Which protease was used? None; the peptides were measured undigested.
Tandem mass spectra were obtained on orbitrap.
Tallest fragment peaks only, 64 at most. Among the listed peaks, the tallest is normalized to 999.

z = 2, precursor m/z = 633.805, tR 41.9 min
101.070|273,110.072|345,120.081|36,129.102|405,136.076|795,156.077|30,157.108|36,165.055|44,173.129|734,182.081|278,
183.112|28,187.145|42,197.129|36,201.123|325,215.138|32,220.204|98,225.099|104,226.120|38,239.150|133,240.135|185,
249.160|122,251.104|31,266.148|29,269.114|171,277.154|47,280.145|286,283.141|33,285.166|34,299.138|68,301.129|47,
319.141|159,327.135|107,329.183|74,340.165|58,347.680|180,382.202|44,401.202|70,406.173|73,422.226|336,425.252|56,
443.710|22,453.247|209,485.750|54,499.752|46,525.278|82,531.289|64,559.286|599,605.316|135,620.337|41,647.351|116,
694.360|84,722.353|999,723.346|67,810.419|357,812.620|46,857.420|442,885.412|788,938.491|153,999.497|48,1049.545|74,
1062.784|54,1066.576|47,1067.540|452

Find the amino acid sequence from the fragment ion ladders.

The precursor has m/z 633.805 and charge 2+, which gives a neutral mass of 1265.595 Da.

y series | from C-terminus | start H2O + H+ (19.018):
y1 182.081: +163.063 = Y
y2 269.114: +87.033 = S
y3 382.202: +113.088 = L/I
Mass difference, last y ion to MH+: 884.40 = a gap, not read here

Beginning at a proton (1.007), read the b ions from the N-terminus:
b2 285.166: +284.159 = tentatively Q + R, order unknown
b3 422.226: +137.060 = H
b4 559.286: +137.060 = H
b5 722.353: +163.067 = Y
b6 885.412: +163.059 = Y
Mass difference, last b ion to MH+ minus H2O: 363.18 = a gap, not read here

Result: {284.159}HHYYLSY, incomplete where a mass is shown. Read L as L or I.

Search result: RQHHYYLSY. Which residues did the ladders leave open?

284.159 Da is RQ, whose residues add up to 284.160.
The whole peptide comes to 1265.594 Da, against 1265.595 measured.

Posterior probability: 0.99
Peak assignments: Imm-Q 101.070, Imm-H 110.072, Imm-Y 136.076, y1+ 182.081, internal YL-CO 249.160, y2-H2O+ 251.104, y2+ 269.114, internal YL 277.154, b4++ 280.145, b2+ 285.166, internal YY-CO 299.138, internal HY 301.129, internal YY 327.135, y3+ 382.202, b3+ 422.226, b7++ 499.752, a4+ 531.289, b4+ 559.286, b5+ 722.353, a6+ 857.420, b6+ 885.412
Another precursor seems to contribute: SIQKYIKSHY [z=2] - b2+ 201.123, y2+ 319.141, b3+ 329.183, y3+ 406.173, b5+ 620.337, y5+ 647.351, y6+ 810.419, y8+ 1066.576